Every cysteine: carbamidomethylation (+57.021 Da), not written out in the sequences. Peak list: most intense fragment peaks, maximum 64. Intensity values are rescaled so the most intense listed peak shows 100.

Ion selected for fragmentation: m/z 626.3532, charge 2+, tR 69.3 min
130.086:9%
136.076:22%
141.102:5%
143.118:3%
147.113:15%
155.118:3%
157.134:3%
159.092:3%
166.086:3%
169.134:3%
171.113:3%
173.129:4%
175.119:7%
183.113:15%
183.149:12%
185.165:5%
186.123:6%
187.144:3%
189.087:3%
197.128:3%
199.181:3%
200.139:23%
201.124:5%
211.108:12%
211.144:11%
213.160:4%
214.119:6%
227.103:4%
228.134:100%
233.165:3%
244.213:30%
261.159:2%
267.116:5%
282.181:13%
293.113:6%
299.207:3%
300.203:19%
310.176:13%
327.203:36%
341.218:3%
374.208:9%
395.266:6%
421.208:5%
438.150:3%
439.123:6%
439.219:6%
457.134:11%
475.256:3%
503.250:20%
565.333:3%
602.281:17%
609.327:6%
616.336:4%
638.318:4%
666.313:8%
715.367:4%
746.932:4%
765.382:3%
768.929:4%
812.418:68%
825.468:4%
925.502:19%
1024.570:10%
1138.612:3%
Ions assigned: 147.113 -> y1, 310.176 -> y2, 439.219 -> y3, 602.281 -> y4, 715.367 -> y5, 812.418 -> y6, 925.502 -> y7, 1024.570 -> y8, 1138.612 -> y9, 228.134 -> b2, 327.203 -> b3, 130.086 -> y1-NH3, 421.208 -> y3-H2O, 211.108 -> b2-NH3, 200.139 -> a2, 299.207 -> a3, 183.149 -> internal LP-CO, 185.165 -> internal VL-CO, 186.123 -> internal NV-CO, 211.144 -> internal LP, 213.160 -> internal VL, 214.119 -> internal NV, 293.113 -> internal YE, 374.208 -> internal PIY, 503.250 -> internal PIYE, 666.313 -> internal PIYEY, 136.076 -> imm. Y
Likeliest peptide: LNVLPIYEYK
Match confidence: confident
Modifications: none
Mass error: +0.6 ppm
Source protein: Protein kinase domain containing protein (EHI_179890, C4M640)
Location: 502-511
Organism: Entamoeba histolytica
Stretches of unproven order: none

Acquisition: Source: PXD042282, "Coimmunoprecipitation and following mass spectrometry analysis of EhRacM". Sample from Entamoeba histolytica HM-1:IMSS. Sample conditions: strain: HM-1:IMSS; material: trophozoites; genotype: HA-EhRacM overexpression; treatment: DSP crosslinking; medium: BIS medium; extract: anti-HA co-immunoprecipitation eluate. Cleaved with trypsin. Which instrument? Orbitrap Fusion Lumos.